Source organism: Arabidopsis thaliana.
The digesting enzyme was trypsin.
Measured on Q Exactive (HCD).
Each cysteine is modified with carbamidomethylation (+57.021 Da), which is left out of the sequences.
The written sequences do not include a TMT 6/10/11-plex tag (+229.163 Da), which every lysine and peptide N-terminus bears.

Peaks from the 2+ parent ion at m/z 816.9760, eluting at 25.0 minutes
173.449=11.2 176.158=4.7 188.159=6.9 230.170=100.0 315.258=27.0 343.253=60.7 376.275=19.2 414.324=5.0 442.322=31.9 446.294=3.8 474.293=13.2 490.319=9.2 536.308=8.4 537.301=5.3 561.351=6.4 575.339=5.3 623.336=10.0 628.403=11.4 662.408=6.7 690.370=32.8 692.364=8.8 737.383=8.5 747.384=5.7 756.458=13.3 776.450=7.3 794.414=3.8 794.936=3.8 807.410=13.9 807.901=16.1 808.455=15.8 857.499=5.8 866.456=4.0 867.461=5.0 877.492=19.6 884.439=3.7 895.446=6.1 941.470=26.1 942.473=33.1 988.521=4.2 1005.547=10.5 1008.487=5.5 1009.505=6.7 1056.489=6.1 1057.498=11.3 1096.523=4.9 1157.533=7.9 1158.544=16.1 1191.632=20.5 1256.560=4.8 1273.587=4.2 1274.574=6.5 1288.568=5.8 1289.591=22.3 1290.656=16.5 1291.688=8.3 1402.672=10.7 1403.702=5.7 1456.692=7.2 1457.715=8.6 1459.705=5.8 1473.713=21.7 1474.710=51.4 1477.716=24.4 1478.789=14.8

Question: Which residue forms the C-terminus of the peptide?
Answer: Lysine, written K.

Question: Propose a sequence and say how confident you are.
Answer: LVWQTNTANK
Estimated confidence: 99%

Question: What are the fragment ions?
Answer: whole tag (230.170), a1 (315.258), b1 (343.253), y1 (376.275), a2 (414.324), b2 (442.322), y2 (490.319), y3 (561.351), b3 (628.403), y4 (662.408), b4 (756.458), y5 (776.450), p-NH3 2+ (808.455), b5 (857.499), y6 (877.492), y7-NH3 (988.521), y7 (1005.547), y8 (1191.632)
Likely co-fragmented peptide: LMTDGFNSCK, charge 2, m/z 815.92; its peaks: b2 (474.293), y2 (536.308), b3 (575.339), y3 (623.336), b4 (690.370), y4 (737.383), y6 (941.470), y7 (1056.489)